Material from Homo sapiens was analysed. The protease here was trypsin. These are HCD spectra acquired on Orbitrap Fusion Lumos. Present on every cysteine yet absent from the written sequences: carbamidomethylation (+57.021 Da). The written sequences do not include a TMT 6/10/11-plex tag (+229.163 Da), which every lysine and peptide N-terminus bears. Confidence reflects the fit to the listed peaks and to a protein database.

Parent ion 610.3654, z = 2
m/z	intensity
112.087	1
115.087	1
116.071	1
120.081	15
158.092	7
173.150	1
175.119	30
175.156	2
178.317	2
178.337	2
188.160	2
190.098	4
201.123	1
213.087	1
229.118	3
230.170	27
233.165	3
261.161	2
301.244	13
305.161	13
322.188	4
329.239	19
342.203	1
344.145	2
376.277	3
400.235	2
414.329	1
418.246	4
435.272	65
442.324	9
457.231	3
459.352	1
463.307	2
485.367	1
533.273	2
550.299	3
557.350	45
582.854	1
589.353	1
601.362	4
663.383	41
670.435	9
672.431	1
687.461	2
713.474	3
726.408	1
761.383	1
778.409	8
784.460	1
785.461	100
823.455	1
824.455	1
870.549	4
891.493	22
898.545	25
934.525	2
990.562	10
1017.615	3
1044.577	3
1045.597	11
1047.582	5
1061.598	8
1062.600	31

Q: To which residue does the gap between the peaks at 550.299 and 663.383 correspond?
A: The spacing of 113.084 matches leucine or isoleucine (L/I), whose residue mass is 113.084.

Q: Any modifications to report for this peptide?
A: No, none to report.

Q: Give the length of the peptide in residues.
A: A total of 8 residues.

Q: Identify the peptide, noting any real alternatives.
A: VLDLDLFR
Certainty: very strong
Alternatives: none in contention

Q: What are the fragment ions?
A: [(175.12, "y(1)"), (322.19, "y(2)"), (435.27, "y(3)"), (550.30, "y(4)"), (663.38, "y(5)"), (778.41, "y(6)"), (891.49, "y(7)"), (329.24, "b(1)"), (442.32, "b(2)"), (557.35, "b(3)"), (670.44, "b(4)"), (785.46, "b(5)"), (898.55, "b(6)"), (158.09, "y(1)-NH3"), (305.16, "y(2)-NH3"), (418.25, "y(3)-NH3"), (533.27, "y(4)-NH3"), (761.38, "y(6)-NH3"), (301.24, "a(1)"), (414.33, "a(2)"), (870.55, "a(6)"), (601.36, "prec-H2O++"), (201.12, "internal LD-CO"), (229.12, "internal LD"), (233.17, "internal LF-CO"), (261.16, "internal LF"), (342.20, "internal LDL"), (344.15, "internal DLD"), (457.23, "internal LDLD"), (112.09, "imm. R-NH3"), (120.08, "imm. F"), (230.17, "cleaved tag")]

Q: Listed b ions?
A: b1, b2, b3, b4, b5 and b6.